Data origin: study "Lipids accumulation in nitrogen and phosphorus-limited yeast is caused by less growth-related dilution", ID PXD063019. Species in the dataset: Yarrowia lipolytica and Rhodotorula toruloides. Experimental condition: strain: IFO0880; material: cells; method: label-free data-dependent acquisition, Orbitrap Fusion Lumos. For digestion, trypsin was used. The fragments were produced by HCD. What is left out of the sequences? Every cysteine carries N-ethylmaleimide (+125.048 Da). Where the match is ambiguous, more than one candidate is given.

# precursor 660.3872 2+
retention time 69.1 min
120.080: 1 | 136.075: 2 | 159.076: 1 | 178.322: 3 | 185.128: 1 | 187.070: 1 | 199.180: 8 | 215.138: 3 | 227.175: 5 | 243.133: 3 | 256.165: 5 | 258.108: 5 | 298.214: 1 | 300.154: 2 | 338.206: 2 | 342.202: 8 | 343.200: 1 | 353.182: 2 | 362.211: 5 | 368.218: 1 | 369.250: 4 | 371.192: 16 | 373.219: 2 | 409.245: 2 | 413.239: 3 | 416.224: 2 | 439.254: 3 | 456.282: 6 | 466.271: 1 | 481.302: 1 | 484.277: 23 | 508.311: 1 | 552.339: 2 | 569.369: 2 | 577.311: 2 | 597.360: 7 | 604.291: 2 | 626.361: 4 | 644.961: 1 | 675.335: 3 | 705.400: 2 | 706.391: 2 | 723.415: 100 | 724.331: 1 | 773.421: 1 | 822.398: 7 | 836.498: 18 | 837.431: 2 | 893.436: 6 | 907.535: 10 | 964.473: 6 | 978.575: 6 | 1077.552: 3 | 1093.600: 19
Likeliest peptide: ILDAALPPLGPSR, secure
Modifications: none | Molecular formula: C60H102N16O17 | Explained intensity: 79% | Observed mass: 1318.760 Da | Order not fixed by the main ion series: P8-L9, G10-R13
Peak assignments:
120.080: 1 [?] | 136.075: 2 [?] | 159.076: 1 [internal DA-CO] | 178.322: 3 [?] | 185.128: 1 [internal AL] | 187.070: 1 [internal DA] | 199.180: 8 [a(2)] | 215.138: 3 [?] | 227.175: 5 [b(2)] | 243.133: 3 [?] | 256.165: 5 [internal AAL] | 258.108: 5 [internal DAA] | 298.214: 1 [?] | 300.154: 2 [internal LDA] | 338.206: 2 [?] | 342.202: 8 [b(3)] | 343.200: 1 [?] | 353.182: 2 [?] | 362.211: 5 [y(7)++] | 368.218: 1 [?] | 369.250: 4 [?] | 371.192: 16 [internal LDAA] | 373.219: 2 [?] | 409.245: 2 [?] | 413.239: 3 [b(4)] | 416.224: 2 [y(4)] | 439.254: 3 [?] | 456.282: 6 [a(5)] | 466.271: 1 [?] | 481.302: 1 [?] | 484.277: 23 [b(5)] | 508.311: 1 [?] | 552.339: 2 [?] | 569.369: 2 [a(6)] | 577.311: 2 [?] | 597.360: 7 [b(6)] | 604.291: 2 [?] | 626.361: 4 [y(6)] | 644.961: 1 [?] | 675.335: 3 [?] | 705.400: 2 [y(7)-H2O] | 706.391: 2 [y(7)-NH3] | 723.415: 100 [y(7)] | 724.331: 1 [?] | 773.421: 1 [?] | 822.398: 7 [?] | 836.498: 18 [y(8)] | 837.431: 2 [?] | 893.436: 6 [?] | 907.535: 10 [y(9)] | 964.473: 6 [?] | 978.575: 6 [y(10)] | 1077.552: 3 [?] | 1093.600: 19 [y(11)]
Probably mixed in: ELLAAFAAAEADK (2+), giving b(2) 243.133, y(6) 604.291, y(7) 675.335, y(8) 822.398, y(9) 893.436, y(10) 964.473, y(11) 1077.552